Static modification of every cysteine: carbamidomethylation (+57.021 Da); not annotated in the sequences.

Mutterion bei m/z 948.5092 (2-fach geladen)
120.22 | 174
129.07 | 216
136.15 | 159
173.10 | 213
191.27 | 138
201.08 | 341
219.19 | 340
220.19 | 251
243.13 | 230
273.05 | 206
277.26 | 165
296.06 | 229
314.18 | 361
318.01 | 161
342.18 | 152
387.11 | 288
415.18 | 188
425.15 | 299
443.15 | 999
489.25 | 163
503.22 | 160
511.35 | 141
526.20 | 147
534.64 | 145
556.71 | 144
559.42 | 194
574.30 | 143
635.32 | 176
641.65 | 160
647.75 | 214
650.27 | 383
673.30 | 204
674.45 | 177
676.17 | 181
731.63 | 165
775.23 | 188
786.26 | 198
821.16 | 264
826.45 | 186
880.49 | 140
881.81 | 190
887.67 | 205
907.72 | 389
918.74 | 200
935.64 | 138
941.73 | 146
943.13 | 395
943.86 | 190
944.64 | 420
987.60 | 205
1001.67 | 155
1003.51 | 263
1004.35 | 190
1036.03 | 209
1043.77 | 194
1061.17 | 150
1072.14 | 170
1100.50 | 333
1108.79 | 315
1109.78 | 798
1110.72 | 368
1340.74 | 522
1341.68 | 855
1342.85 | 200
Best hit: EIAEIPDAASLLVAGEAAR
Confidence: probable
Chemical formula: C82H138N22O29
Theoretical neutral mass: 1895.0000 Da
Mass error: +2.0 ppm
Intensity explained: 20%
Cleavages seen: 7 of 18
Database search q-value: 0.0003
Measured neutral mass: 1895.004 Da
What each peak is:
243.13  b2
314.18  b3
415.18  a4
425.15  b4-H2O
443.15  b4
503.22  y5
574.30  y6
635.32  b6-H2O
673.30  y7
1340.74  y14

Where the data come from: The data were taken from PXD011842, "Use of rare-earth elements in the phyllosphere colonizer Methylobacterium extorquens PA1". Sample from Methylorubrum extorquens PA1. Conditions of this sample: strain: PA1; material: bacterial cells; setting: in planta (Arabidopsis thaliana phyllosphere). Enzyme used for proteolysis: trypsin. Which instrument and fragmentation? Orbitrap Fusion and HCD. Fragment masses are of low resolution, good to about 0.5 m/z.